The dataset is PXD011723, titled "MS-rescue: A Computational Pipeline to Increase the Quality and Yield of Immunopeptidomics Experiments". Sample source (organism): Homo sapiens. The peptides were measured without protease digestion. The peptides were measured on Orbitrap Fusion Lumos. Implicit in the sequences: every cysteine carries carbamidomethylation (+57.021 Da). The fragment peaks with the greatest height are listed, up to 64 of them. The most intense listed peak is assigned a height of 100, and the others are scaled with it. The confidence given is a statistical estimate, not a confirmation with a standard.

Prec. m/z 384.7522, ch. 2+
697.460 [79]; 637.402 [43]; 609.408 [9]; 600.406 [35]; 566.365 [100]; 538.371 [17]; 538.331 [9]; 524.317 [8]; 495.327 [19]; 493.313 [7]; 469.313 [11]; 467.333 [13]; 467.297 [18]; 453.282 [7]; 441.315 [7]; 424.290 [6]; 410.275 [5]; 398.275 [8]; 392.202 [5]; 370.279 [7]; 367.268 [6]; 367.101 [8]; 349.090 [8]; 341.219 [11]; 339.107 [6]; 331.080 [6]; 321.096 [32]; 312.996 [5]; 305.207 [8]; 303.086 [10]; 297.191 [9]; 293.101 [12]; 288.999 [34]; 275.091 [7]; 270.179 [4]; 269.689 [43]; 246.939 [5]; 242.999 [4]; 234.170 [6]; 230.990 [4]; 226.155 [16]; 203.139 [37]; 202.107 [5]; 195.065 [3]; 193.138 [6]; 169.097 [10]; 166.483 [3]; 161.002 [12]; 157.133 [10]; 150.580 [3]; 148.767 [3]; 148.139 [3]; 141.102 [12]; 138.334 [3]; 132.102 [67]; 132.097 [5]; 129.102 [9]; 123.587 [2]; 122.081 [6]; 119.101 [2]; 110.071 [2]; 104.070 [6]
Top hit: APKLGVAL, probability 0.99
Mods: none | Formula: C36H65N9O9 | Monoisotopic mass: 767.4905 Da | Precursor error: -0.9 ppm | Organism: Homo sapiens | Observed mass: 767.490 Da | Residues the ladder does not order: none
Ions assigned: 132.10: y1 | 141.10: a2 | 169.10: b2 | 203.14: y2 | 226.16: internal PK | 270.18: internal LGV | 297.19: b3 | 341.22: y4-H2O | 398.28: internal KLGV | 410.28: b4 | 467.30: b5 | 495.33: internal PKLGV | 538.37: a6 | 566.37: b6 | 600.41: y6 | 609.41: a7 | 637.40: b7 | 697.46: y7